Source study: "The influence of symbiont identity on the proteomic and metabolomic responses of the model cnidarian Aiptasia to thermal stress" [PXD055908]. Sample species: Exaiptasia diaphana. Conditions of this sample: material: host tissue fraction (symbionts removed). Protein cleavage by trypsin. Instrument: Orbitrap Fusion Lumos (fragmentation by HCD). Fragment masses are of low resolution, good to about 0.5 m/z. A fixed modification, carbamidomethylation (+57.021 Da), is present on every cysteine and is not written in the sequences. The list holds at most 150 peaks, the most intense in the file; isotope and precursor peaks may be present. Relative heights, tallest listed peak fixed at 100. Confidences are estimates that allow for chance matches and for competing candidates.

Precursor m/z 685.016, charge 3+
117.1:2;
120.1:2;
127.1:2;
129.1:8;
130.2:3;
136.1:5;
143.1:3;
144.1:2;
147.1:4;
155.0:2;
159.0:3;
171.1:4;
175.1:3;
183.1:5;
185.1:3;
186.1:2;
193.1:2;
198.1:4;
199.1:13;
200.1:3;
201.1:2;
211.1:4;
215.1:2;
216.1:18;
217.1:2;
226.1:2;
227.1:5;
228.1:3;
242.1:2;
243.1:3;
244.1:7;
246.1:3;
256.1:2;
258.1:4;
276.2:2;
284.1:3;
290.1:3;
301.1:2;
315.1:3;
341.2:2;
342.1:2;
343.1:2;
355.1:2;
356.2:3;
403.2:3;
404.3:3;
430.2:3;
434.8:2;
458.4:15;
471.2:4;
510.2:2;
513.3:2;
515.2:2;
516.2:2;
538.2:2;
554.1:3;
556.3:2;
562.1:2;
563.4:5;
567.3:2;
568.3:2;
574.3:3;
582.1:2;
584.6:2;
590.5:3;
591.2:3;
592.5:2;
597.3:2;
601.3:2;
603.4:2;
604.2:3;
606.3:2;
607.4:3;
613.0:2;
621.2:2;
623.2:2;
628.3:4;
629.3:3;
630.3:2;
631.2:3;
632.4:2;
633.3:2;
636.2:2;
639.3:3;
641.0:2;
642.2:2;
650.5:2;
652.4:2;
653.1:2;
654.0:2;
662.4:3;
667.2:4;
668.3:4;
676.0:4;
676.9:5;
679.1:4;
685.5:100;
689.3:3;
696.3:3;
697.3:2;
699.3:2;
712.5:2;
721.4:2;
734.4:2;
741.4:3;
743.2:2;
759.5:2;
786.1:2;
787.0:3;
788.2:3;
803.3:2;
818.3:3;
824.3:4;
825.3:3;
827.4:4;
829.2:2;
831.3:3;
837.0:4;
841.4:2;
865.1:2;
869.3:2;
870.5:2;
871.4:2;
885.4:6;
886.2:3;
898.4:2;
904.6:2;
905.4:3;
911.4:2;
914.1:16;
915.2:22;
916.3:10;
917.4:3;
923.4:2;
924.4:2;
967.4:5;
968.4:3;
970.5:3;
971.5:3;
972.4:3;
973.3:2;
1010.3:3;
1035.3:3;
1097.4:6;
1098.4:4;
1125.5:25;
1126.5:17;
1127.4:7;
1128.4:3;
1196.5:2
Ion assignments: 129.1 y1-H2O, 136.1 imm. Y, 147.1 y1, 199.1 a2, 227.1 b2, 276.2 y2, 284.1 b3, 404.3 y3, 567.3 y4, 696.3 y5, 824.3 y6, 837.0 y14^2, 885.4 y15^2, 914.1 y16^2, 923.4 y7, 970.5 y17^2, 1097.4 y9, 1098.4 y9 isotope, 1196.5 y10
Putative IDs:
1. LLGPTSQCVSSVQEYKEK (99%)
Mods: only the fixed ones
Calculated mass: 2052.0198 Da
Share of listed intensity explained: 15%
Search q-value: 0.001
Source protein: Adenylyl cyclase-associated protein (A0A913XY35)
Position in protein: 73-90
Protein's organism: Exaiptasia diaphana
Measured neutral mass: 2052.026 Da
Stretches of unproven order: T5-C8